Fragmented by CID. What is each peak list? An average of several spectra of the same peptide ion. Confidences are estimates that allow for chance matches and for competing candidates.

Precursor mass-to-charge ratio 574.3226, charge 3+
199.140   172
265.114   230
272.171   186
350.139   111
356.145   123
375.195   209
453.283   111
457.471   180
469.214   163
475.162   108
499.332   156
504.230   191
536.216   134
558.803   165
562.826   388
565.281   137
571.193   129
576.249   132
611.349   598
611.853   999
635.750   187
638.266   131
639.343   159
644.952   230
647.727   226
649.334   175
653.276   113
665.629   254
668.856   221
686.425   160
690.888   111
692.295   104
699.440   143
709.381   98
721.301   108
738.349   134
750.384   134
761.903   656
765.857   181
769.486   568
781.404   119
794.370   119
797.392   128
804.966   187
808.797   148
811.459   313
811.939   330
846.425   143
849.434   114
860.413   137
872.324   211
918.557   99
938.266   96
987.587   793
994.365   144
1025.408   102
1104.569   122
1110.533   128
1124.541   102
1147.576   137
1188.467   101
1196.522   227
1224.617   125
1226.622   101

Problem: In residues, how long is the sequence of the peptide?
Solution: It has 15 residues.

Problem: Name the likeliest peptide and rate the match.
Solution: VVWDPHAFATVLLPR
How sure: 99%
Other possibilities: n/a

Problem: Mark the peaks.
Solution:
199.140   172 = b2
265.114   230 = ?
272.171   186 = y2
350.139   111 = internal DPH
356.145   123 = ?
375.195   209 = ?
453.283   111 = ?
457.471   180 = ?
469.214   163 = ?
475.162   108 = ?
499.332   156 = ?
504.230   191 = ?
536.216   134 = internal WDPH
558.803   165 = ?
562.826   388 = y10++
565.281   137 = ?
571.193   129 = ?
576.249   132 = ?
611.349   598 = y11++
611.853   999 = ?
635.750   187 = ?
638.266   131 = ?
639.343   159 = ?
644.952   230 = ?
647.727   226 = ?
649.334   175 = ?
653.276   113 = ?
665.629   254 = ?
668.856   221 = b12++
686.425   160 = ?
690.888   111 = ?
692.295   104 = ?
699.440   143 = ?
709.381   98 = ?
721.301   108 = ?
738.349   134 = ?
750.384   134 = ?
761.903   656 = y13++
765.857   181 = ?
769.486   568 = y7
781.404   119 = ?
794.370   119 = ?
797.392   128 = ?
804.966   187 = ?
808.797   148 = ?
811.459   313 = ?
811.939   330 = ?
846.425   143 = ?
849.434   114 = ?
860.413   137 = ?
872.324   211 = ?
918.557   99 = ?
938.266   96 = ?
987.587   793 = y9
994.365   144 = ?
1025.408   102 = ?
1104.569   122 = ?
1110.533   128 = ?
1124.541   102 = b10
1147.576   137 = ?
1188.467   101 = ?
1196.522   227 = ?
1224.617   125 = ?
1226.622   101 = ?

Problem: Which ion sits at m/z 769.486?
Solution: The m/z 769.486 peak is y7, meaning the last 7 residues (ATVLLPR), charge 1+.

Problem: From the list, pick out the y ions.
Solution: y2, y7, y9, y10, y11 and y13.